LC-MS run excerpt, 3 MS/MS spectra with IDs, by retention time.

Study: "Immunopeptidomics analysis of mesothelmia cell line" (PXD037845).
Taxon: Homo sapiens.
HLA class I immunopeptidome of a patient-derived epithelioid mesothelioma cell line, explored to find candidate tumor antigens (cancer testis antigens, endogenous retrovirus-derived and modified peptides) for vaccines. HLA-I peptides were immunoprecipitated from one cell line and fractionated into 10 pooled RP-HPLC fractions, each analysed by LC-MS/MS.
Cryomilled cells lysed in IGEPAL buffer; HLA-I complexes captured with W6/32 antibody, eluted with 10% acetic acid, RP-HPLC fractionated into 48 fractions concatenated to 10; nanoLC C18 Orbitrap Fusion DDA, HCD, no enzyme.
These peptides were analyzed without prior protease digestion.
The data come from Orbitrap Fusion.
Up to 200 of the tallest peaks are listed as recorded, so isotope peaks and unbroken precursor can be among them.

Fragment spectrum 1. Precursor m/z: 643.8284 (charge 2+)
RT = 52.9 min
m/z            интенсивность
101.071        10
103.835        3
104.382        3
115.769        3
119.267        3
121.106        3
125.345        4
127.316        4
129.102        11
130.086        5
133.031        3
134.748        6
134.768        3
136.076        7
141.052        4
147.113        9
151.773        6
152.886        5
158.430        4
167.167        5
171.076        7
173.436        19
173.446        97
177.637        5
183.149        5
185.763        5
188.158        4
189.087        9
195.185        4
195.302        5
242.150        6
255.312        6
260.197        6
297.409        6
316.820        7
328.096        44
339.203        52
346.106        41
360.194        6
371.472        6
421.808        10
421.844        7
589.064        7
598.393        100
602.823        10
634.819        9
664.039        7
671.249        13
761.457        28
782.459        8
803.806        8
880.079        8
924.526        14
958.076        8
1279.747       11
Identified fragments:
* 101.071 = a1+
* 129.102 = y1-H2O+
* 130.086 = y1-NH3+
* 136.076 = imm. Y
* 147.113 = y1+
* 260.197 = y2+
* 339.203 = int. PLQ
* 346.106 = b3-NH3+
* 598.393 = y5+
* 634.819 = precursor-H2O++
* 671.249 = b5-H2O+
* 761.457 = y6+
* 924.526 = y7+
ID: QSM(+15.99)YYPLQLK, secure

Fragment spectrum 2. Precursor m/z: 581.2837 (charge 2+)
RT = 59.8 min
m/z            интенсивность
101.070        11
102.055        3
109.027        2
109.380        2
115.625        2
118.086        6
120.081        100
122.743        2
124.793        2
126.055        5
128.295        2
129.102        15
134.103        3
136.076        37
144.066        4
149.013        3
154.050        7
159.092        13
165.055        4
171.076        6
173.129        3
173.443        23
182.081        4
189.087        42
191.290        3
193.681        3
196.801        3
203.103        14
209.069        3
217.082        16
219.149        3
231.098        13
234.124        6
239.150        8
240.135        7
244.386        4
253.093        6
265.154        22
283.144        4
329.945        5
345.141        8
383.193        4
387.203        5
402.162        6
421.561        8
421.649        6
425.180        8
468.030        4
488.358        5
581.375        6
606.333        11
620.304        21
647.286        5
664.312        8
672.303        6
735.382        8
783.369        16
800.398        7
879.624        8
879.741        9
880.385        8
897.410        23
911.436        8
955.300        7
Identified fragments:
* 101.070 = imm. Q
* 102.055 = imm. E
* 118.086 = y1+
* 120.081 = imm. F
* 136.076 = imm. Y
* 189.087 = a2+
* 217.082 = b2+
* 265.154 = y2+
* 345.141 = b3+
* 425.180 = int. FYN
* 620.304 = b5+
* 672.303 = y5-NH3+
* 783.369 = b6+
* 800.398 = y6-NH3+
* 880.385 = b7-NH3+
* 897.410 = b7+
ID: SEQKFYNFV, secure

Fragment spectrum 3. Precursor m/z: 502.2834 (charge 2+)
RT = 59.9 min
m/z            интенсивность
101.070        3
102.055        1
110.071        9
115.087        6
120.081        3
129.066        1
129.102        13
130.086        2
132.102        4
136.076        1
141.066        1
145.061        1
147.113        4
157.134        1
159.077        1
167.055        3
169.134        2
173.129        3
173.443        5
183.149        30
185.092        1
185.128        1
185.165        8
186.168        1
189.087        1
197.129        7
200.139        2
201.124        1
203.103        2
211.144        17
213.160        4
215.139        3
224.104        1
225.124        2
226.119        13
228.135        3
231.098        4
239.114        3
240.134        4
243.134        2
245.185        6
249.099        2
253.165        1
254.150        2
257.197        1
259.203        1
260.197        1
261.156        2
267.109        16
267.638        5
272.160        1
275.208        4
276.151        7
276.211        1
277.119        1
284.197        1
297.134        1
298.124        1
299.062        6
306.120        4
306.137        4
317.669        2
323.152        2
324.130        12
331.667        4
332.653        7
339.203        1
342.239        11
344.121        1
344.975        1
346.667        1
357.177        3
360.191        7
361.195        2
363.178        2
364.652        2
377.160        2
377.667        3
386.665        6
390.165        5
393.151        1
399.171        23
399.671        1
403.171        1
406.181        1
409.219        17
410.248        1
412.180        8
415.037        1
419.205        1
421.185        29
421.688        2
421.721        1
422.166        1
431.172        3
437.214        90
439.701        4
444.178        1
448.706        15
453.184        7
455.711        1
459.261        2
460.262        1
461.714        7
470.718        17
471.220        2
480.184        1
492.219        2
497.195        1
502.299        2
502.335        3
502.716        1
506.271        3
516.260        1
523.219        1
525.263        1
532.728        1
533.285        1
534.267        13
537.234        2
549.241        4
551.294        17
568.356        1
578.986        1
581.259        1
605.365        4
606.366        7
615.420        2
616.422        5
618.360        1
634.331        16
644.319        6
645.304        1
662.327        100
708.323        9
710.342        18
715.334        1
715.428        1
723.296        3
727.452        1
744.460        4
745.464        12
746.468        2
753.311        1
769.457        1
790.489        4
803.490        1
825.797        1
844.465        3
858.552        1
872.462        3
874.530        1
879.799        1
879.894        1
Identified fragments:
* 101.070 = imm. Q
* 102.055 = imm. E
* 110.071 = imm. H
* 132.102 = y1+
* 239.114 = a2+
* 245.185 = y2+
* 249.099 = b2-H2O+
* 267.109 = b2+
* 267.638 = b5++
* 306.120 = b3-H2O+
* 323.152 = b6-NH3++
* 324.130 = b3+
* 331.667 = b6++
* 339.203 = int. LPQ
* 342.239 = y3+
* 409.219 = a4+
* 419.205 = b4-H2O+
* 437.214 = b4+
* 506.271 = a5+
* 516.260 = b5-H2O+
* 534.267 = b5+
* 634.331 = a6+
* 644.319 = b6-H2O+
* 645.304 = b6-NH3+
* 662.327 = b6+
* 844.465 = a8+
* 872.462 = b8+
ID: HEGLPQPLI, secure